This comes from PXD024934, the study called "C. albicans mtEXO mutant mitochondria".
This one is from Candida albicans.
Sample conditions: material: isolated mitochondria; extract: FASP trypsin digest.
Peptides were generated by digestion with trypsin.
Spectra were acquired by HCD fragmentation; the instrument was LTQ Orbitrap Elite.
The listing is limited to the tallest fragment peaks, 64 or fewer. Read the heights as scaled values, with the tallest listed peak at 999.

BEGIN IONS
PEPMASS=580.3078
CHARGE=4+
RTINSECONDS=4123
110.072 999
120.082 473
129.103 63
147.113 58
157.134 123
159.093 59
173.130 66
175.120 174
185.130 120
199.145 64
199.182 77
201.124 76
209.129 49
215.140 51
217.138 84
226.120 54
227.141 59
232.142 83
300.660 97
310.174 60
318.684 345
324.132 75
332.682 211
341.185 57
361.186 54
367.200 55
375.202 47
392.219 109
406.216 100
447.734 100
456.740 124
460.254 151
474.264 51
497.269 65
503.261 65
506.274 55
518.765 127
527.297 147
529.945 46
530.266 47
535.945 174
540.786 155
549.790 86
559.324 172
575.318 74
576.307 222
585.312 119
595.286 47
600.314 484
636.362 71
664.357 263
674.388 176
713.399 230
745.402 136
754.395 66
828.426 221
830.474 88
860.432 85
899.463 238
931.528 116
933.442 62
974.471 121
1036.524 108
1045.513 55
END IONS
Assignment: LREQHFTVSAIHADLPQAER (confidence 99%)
Mods: none; Molecular formula: C101H160N32O31; Theoretical neutral mass: 2317.1927 Da; Precursor mass error: +4.0 ppm; Matched intensity: 66%; Backbone bonds with an ion: 15 of 19; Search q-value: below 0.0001; From protein: ATP-dependent RNA helicase eIF4A (TIF1, P87206); Position in protein: 282-301; Species: Candida albicans; Observed mass: 2317.202 Da
Labelled peaks: Imm-H = 110.072, Imm-F = 120.082, int(TV-CO) = 173.130, y1+ = 175.120, int(TV) = 201.124, int(PQ) = 226.120, y5++ = 300.660, int(HAD) = 324.132, b5++ = 332.682, y3+ = 375.202, b6++ = 406.216, b7-H2O++ = 447.734, b7++ = 456.740, b8-H2O++ = 497.269, y4+ = 503.261, b8++ = 506.274, y9++ = 518.765, b4+ = 527.297, b14+++ = 535.945, b9-H2O++ = 540.786, b9++ = 549.790, b10-H2O++ = 576.307, b10++ = 585.312, y5+ = 600.314, a5+ = 636.362, b5+ = 664.357, y6+ = 713.399, y14-H2O++ = 745.402, y14++ = 754.395, y7+ = 828.426, y8+ = 899.463, y9+ = 1036.524
Probable co-eluting peptide: LANDWVVEGR, 2+, precursor 579.80. Ions: b2+ = 185.130, y2+ = 232.142, y3+ = 361.186, y4+ = 460.254, y5+ = 559.324, y7+ = 860.432, y8+ = 974.471, y9+ = 1045.513